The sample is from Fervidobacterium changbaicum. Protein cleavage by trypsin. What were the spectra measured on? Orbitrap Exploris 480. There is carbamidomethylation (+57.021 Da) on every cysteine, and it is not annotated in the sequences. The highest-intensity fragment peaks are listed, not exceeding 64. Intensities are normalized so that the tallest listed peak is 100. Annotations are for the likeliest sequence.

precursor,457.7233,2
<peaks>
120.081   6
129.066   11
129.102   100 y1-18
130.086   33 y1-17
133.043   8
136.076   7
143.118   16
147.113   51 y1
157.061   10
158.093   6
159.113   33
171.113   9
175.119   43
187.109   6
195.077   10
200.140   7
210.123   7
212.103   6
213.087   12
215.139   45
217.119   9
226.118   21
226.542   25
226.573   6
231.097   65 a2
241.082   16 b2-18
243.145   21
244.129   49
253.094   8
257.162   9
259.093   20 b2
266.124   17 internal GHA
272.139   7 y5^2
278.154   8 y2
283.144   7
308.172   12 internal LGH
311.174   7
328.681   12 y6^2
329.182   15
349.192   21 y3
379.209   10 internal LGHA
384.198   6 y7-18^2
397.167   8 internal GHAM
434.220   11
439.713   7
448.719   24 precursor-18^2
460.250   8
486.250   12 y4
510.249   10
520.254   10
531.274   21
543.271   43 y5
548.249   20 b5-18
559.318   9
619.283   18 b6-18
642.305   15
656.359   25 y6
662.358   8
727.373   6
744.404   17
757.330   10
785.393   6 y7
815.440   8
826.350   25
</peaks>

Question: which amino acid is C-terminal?
Lysine, i.e. K.

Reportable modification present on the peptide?
The answer is no.

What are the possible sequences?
{"EELGHAMK": "secure"}

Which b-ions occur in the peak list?
b2.

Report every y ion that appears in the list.
y1, y2, y3, y4, y5, y6 and y7.